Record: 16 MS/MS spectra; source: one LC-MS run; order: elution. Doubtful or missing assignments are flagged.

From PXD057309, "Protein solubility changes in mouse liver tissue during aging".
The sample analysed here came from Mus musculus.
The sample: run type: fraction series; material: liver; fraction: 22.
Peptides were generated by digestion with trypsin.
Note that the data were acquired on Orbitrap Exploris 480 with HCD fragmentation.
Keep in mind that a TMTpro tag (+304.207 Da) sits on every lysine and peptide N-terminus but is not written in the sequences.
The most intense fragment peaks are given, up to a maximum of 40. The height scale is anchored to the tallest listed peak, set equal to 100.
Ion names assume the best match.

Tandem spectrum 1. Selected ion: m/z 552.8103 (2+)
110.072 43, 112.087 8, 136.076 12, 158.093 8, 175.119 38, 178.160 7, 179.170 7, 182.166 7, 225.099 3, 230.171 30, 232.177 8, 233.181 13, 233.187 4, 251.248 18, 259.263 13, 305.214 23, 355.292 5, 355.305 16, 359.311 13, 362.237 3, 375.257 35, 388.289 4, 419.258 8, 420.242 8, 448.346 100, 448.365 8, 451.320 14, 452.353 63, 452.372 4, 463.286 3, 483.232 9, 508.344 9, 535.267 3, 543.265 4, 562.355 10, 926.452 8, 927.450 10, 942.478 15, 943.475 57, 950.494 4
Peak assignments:
  110.072 imm. H
  112.087 imm. R-NH3
  158.093 y1-NH3
  175.119 y1
  305.214 cleaved tag
  463.286 b2
  543.265 y5
  562.355 b3
Candidates:
1. ASVHSSGR (confidence 0.90)
Molecular formula: C39[13C]7H78N14[15N]2O15

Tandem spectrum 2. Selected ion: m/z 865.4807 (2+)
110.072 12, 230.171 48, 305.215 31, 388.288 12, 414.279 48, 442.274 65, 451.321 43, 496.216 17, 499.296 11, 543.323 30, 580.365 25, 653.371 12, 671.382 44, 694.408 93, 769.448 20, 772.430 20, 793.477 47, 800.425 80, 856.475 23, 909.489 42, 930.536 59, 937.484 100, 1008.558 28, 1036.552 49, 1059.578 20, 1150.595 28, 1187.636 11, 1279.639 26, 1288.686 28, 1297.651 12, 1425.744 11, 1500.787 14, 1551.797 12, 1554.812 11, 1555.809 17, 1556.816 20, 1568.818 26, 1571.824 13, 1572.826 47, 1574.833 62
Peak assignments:
  110.072 imm. H
  305.215 cleaved tag
  414.279 a1
  442.274 b1
  451.321 y1
  496.216 int TQEH
  543.323 b2
  580.365 y2
  653.371 b3-H2O
  671.382 b3
  694.408 y3
  772.430 a4
  793.477 y4
  800.425 b4
  856.475 precursor-H2O²⁺
  909.489 a5
  930.536 y5
  937.484 b5
  1008.558 a6
  1036.552 b6
  1059.578 y6
  1150.595 b7
  1187.636 y7
  1279.639 b8
  1288.686 y8
Candidates:
1. HTQEHVNEK (confidence 0.99)
Molecular formula: C62[13C]14H122N18[15N]4O23 | Taxon: Mus musculus

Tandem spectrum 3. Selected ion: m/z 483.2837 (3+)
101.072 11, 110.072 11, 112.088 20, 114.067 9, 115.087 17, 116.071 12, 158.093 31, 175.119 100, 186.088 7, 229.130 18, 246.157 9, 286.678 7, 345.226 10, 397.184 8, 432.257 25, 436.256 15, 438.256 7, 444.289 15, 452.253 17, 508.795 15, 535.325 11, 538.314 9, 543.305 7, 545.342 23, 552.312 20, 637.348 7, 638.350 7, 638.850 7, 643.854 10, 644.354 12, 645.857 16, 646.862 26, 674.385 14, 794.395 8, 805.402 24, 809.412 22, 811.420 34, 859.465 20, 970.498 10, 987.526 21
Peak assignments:
  101.072 imm. Q
  112.088 imm. R-NH3
  158.093 y1-NH3
  175.119 y1
  186.088 int QG
  229.130 y2-NH3
  246.157 y2
  286.678 b2-NH3²⁺
  345.226 y3
  432.257 y4
  452.253 b5²⁺
  508.795 b6²⁺
  543.305 b7-H2O²⁺
  545.342 y5
  552.312 b7²⁺
  674.385 y6
  859.465 y8
  970.498 y9-NH3
  987.526 y9
Candidates:
1. RQGQELSVAR (confidence 0.99)
Molecular formula: C54[13C]7H107N19[15N]2O19 | Taxon: Mus musculus

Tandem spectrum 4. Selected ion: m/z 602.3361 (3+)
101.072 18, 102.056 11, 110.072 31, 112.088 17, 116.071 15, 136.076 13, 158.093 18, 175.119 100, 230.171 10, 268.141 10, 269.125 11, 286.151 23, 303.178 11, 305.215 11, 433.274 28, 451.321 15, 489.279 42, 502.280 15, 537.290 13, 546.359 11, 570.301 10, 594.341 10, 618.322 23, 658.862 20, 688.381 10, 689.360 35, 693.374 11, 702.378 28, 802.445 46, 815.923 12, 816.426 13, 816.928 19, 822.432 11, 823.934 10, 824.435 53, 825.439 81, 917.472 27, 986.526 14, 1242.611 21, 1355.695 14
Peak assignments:
  101.072 imm. Q
  102.056 imm. E
  112.088 imm. R-NH3
  158.093 y1-NH3
  175.119 y1
  286.151 y2-NH3
  303.178 y2
  305.215 cleaved tag
  433.274 b1
  489.279 y4
  502.280 b6²⁺
  537.290 y9²⁺
  546.359 b2
  594.341 b8²⁺
  618.322 y5
  658.862 b9²⁺
  689.360 y6
  693.374 b10-H2O²⁺
  702.378 b10²⁺
  802.445 y7
  917.472 y8
  986.526 b6-NH3
  1242.611 y11-NH3
  1355.695 y12-NH3
Candidates:
1. QLGERDLAESVQR (confidence 0.99)
Molecular formula: C69[13C]7H130N22[15N]2O26 | Taxon: Mus musculus

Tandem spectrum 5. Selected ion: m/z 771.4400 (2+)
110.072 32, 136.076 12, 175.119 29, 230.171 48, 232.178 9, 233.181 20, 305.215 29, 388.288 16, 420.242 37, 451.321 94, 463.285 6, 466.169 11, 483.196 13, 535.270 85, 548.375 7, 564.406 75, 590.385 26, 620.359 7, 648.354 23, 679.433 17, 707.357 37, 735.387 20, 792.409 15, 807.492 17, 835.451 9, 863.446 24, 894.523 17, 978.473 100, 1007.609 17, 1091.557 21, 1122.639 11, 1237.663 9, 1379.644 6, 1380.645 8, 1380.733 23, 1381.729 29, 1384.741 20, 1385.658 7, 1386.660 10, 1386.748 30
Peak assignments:
  305.215 cleaved tag
  420.242 b1
  451.321 y1
  535.270 b2
  564.406 y2
  620.359 a3
  648.354 b3
  679.433 y3
  735.387 b4
  792.409 b5
  807.492 y5
  835.451 a6
  863.446 b6
  894.523 y6
  978.473 b7
  1007.609 y7
  1091.557 b8
  1122.639 y8
Candidates:
1. DDLSGADIK (confidence 0.99)
Molecular formula: C54[13C]14H114N12[15N]4O23 | Taxon: Mus musculus

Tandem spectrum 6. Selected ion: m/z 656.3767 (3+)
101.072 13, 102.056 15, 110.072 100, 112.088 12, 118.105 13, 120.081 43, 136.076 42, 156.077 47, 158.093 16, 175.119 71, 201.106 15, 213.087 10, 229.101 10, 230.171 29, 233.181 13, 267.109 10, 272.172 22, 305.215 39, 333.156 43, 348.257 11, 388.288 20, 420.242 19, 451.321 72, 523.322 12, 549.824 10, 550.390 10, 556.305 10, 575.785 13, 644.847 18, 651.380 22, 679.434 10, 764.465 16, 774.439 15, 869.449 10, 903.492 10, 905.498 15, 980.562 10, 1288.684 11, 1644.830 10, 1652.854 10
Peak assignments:
  101.072 imm. Q
  102.056 imm. E
  112.088 imm. R-NH3
  305.215 cleaved tag
  420.242 b1
  451.321 y1
  550.390 y2
  644.847 b8²⁺
  679.434 y3
  774.439 y10²⁺
  1288.684 b8
Candidates:
1. DNRIEQLDEVK (confidence 0.90)
Molecular formula: C72[13C]14H145N19[15N]4O28 | Taxon: Mus musculus

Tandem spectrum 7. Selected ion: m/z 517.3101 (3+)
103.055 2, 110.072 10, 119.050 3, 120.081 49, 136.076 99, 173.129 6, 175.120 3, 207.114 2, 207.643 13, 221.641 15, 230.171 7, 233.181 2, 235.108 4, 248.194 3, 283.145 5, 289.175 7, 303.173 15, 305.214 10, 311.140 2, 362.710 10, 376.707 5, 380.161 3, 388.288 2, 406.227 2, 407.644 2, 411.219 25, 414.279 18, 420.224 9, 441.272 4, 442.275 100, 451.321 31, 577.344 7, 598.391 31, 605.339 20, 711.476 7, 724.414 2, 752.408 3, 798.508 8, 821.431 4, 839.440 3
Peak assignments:
  110.072 imm. H
  120.081 imm. F
  136.076 imm. Y
  207.114 int FS-CO
  221.641 b1²⁺
  235.108 int FS
  283.145 int YF-CO
  303.173 b2²⁺
  305.214 cleaved tag
  311.140 int YF
  376.707 b3²⁺
  411.219 b4-H2O²⁺
  414.279 a1
  420.224 b4²⁺
  442.275 b1
  451.321 y1
  577.344 a2
  598.391 y2
  605.339 b2
  711.476 y3
  724.414 a3
  752.408 b3
  798.508 y4
  821.431 b4-H2O
  839.440 b4
Candidates:
1. HYFSLFK (confidence 0.99)
Molecular formula: C64[13C]14H114N12[15N]4O16

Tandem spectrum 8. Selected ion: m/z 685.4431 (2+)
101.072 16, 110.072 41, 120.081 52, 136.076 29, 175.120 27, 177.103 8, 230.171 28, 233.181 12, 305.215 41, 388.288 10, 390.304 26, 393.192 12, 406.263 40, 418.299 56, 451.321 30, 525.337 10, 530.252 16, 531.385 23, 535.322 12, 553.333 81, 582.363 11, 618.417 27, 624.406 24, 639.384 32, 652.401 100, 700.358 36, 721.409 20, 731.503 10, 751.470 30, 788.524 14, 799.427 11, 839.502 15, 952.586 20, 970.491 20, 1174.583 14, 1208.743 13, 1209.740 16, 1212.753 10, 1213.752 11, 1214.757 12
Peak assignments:
  305.215 cleaved tag
  390.304 a1
  418.299 b1
  451.321 y1
  531.385 b2
  582.363 y2
  618.417 b3
  639.384 y3
  731.503 b4
  788.524 b5
  839.502 y5
  952.586 y6
Candidates:
1. LLSLGMK (confidence 0.50)
2. ILSLGMK (confidence 0.50)

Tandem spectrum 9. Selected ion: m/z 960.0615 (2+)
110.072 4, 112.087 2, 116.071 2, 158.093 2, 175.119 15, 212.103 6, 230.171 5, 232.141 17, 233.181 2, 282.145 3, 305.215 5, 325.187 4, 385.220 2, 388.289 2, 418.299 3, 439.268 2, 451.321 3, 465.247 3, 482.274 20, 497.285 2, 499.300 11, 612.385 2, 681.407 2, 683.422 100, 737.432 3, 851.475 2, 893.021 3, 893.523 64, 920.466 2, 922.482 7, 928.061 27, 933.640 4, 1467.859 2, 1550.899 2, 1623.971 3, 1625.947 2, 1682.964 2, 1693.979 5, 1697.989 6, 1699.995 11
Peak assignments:
  112.087 imm. R-NH3
  158.093 y1-NH3
  175.119 y1
  232.141 y2
  305.215 cleaved tag
  922.482 y8
  928.061 precursor-CH4SO²⁺
  933.640 b3-CH4SO
  1467.859 y10
  1623.971 b9-CH4SO
Candidates:
1. M[+15.9949]LKPAFIFDGR (confidence 0.90)
Molecular formula: C77[13C]14H145N17[15N]4O21S | Taxon: Mus musculus

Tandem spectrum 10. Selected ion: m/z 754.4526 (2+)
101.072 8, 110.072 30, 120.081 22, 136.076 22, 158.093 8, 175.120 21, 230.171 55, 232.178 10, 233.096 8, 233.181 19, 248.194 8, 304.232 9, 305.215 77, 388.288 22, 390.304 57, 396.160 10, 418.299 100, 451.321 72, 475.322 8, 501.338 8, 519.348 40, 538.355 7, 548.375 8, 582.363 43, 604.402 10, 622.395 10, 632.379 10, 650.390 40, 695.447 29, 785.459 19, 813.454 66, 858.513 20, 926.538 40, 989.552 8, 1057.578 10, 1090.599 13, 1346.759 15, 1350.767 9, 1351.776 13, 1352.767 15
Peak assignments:
  136.076 imm. Y
  233.096 int TM
  305.215 cleaved tag
  390.304 a1
  396.160 int TMY
  418.299 b1
  451.321 y1
  501.338 b2-H2O
  519.348 b2
  582.363 y2
  622.395 a3
  632.379 b3-H2O
  650.390 b3
  695.447 y3
  785.459 a4
  813.454 b4
  858.513 y4
  926.538 b5
  989.552 y5
  1057.578 b6
  1090.599 y6
Candidates:
1. ITMYLMK (confidence 0.99)
Molecular formula: C57[13C]14H120N10[15N]4O16S2 | Taxon: Mus musculus

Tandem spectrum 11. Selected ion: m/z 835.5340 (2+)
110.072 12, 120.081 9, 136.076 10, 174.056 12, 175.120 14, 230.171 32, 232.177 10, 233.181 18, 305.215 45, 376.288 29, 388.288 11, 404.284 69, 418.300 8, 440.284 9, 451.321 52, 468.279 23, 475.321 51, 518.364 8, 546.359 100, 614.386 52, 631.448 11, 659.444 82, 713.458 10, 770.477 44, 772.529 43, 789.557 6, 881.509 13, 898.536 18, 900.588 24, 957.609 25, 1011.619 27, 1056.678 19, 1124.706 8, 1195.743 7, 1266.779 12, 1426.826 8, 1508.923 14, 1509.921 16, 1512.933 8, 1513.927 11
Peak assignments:
  136.076 imm. Y
  305.215 cleaved tag
  376.288 a1
  404.284 b1
  451.321 y1
  475.321 b2
  518.364 a3
  546.359 b3
  614.386 y2
  631.448 a4
  659.444 b4
  713.458 y3
  770.477 y4
  772.529 b5
  881.509 y5-NH3
  898.536 y5
  900.588 b6
  957.609 b7
  1011.619 y6
  1056.678 b8
  1124.706 y7
  1195.743 y8
  1266.779 y9
Candidates:
1. VAAILQGVYK (confidence 0.99)
Molecular formula: C66[13C]14H134N14[15N]4O19 | Taxon: Mus musculus

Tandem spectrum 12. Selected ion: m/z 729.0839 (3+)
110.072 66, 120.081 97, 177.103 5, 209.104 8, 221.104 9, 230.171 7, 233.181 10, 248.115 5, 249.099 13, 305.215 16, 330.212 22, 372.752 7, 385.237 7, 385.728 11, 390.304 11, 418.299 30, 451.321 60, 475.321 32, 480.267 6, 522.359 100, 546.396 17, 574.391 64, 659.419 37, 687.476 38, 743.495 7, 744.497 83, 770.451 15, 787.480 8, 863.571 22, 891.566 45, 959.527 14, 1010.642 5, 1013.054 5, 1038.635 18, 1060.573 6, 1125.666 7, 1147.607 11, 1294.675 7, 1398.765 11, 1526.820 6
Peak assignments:
  110.072 imm. H
  120.081 imm. F
  209.104 int HA
  305.215 cleaved tag
  330.212 y3²⁺
  385.728 y4-NH3²⁺
  390.304 a1
  418.299 b1
  451.321 y1
  475.321 b2
  480.267 y6²⁺
  522.359 y2
  546.396 a3
  574.391 b3
  659.419 y3
  687.476 b4
  744.497 b5
  770.451 y4-NH3
  787.480 y4
  863.571 a6
  891.566 b6
  959.527 y6
  1010.642 a7
  1038.635 b7
  1060.573 y7
  1125.666 b8
  1147.607 y8
  1294.675 y9
  1398.765 b11
  1526.820 b12
Candidates:
1. LGVLGFFSTGDQHAK (confidence 0.99)
Molecular formula: C88[13C]14H159N21[15N]4O27 | Taxon: Mus musculus

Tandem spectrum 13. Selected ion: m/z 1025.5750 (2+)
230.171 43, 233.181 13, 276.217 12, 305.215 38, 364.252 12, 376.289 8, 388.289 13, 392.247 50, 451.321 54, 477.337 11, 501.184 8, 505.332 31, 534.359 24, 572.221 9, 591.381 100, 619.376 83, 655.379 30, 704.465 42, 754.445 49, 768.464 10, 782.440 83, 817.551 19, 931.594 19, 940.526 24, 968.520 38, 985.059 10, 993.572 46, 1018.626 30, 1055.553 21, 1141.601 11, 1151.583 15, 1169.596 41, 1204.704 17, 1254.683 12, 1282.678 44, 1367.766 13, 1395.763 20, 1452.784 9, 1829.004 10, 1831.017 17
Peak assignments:
  305.215 cleaved tag
  364.252 a1
  392.247 b1
  451.321 y1
  477.337 a2
  505.332 b2
  534.359 y2-CH4SO
  591.381 a3
  619.376 b3
  655.379 y3
  704.465 y4-CH4SO
  754.445 a4
  768.464 y4
  782.440 b4
  817.551 y5-CH4SO
  931.594 y6-CH4SO
  940.526 a5
  968.520 b5
  993.572 precursor-CH4SO²⁺
  1018.626 y7-CH4SO
  1055.553 b6
  1141.601 a7
  1151.583 b7-H2O
  1169.596 b7
  1204.704 y8-CH4SO
  1254.683 a8
  1282.678 b8
  1367.766 a9
  1395.763 b9
  1452.784 b10
Candidates:
1. SLNYWSNLLGM[+15.9949]K (confidence 0.99)
Molecular formula: C81[13C]14H150N18[15N]4O25S | Taxon: Mus musculus

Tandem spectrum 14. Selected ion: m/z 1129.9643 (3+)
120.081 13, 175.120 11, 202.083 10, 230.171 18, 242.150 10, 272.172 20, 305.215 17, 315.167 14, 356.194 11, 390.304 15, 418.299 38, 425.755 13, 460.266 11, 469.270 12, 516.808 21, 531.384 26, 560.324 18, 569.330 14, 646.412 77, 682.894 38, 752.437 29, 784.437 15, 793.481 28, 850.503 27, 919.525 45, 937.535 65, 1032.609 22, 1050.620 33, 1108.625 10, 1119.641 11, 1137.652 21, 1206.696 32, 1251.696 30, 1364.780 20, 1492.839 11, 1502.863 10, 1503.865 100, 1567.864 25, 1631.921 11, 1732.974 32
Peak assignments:
  120.081 imm. F
  175.120 y1
  202.083 int SN
  242.150 int LQ
  272.172 y2
  305.215 cleaved tag
  315.167 int LSN
  356.194 y3-NH3
  390.304 a1
  418.299 b1
  531.384 b2
  646.412 b3
  752.437 y11-CH4SO²⁺
  784.437 y11²⁺
  793.481 b4
  850.503 b5
  919.525 b6-H2O
  937.535 b6
  1032.609 b7-H2O
  1050.620 b7
  1108.625 precursor-CH4SO³⁺
  1119.641 b8-H2O
  1137.652 b8
  1206.696 y8-CH4SO
  1251.696 b9
  1364.780 b10
  1492.839 b11
  1503.865 y11-CH4SO
  1567.864 y11
  1631.921 y12-CH4SO
  1732.974 y13-CH4SO
Candidates:
1. LLDFGSLSNLQVTQPTVGM[+15.9949]NFKTPR (confidence 0.99)
Molecular formula: C139[13C]14H249N35[15N]4O44S | Taxon: Mus musculus

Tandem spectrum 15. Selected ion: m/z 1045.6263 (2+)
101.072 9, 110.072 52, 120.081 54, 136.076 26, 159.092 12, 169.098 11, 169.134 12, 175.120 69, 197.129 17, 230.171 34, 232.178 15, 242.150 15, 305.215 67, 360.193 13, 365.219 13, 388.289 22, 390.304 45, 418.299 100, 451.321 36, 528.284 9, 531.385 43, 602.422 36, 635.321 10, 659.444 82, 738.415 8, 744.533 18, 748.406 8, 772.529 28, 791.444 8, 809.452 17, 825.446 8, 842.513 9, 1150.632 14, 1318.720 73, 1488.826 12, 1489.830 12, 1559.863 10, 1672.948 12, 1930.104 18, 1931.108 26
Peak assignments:
  120.081 imm. F
  136.076 imm. Y
  169.098 int PA
  169.134 int PV-CO
  175.120 y1
  197.129 int PV
  242.150 int LAG
  305.215 cleaved tag
  360.193 int PVY
  365.219 int PAPV
  390.304 a1
  418.299 b1
  528.284 int PAPVY
  531.385 b2
  602.422 b3
  635.321 int PVYFGA
  659.444 b4
  744.533 a5
  772.529 b5
  791.444 y7
  1150.632 y10
  1318.720 y12
  1488.826 y14
  1489.830 y14 isotope
  1559.863 y15
  1672.948 y16
Candidates:
1. LLAGIPAPVYFGALIDR (confidence 0.99)
Molecular formula: C94[13C]7H161N21[15N]2O24 | Taxon: Mus musculus

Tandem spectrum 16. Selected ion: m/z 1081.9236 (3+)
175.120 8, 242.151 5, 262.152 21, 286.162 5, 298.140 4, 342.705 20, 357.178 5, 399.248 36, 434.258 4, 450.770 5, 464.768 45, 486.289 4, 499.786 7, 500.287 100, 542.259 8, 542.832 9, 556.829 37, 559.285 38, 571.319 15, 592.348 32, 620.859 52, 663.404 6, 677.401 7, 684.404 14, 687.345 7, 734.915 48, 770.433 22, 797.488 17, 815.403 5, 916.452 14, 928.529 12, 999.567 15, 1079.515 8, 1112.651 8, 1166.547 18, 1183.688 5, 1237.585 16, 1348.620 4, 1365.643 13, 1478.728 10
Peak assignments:
  175.120 y1
  242.151 int IQ
  262.152 y2
  286.162 b2²⁺
  298.140 int PAE
  342.705 b3²⁺
  357.178 int AGID
  399.248 b4²⁺
  434.258 b1
  464.768 b5²⁺
  500.287 b6²⁺
  542.259 y5-NH3
  556.829 b7²⁺
  559.285 y5
  571.319 b2
  592.348 b8²⁺
  620.859 b9²⁺
  677.401 b10²⁺
  684.404 b3
  687.345 y6
  734.915 b11²⁺
  770.433 b12²⁺
  797.488 b4
  815.403 y7
  916.452 y8
  928.529 b5
  999.567 b6
  1079.515 y9
  1112.651 b7
  1166.547 y10
  1183.688 b8
  1237.585 y11
  1348.620 y12-NH3
  1365.643 y12
  1478.728 y13
Candidates:
1. EHLLMALAGIDALLIQASYTQQPAESR (confidence 0.99)
Molecular formula: C137[13C]7H236N36[15N]2O44S | Taxon: Mus musculus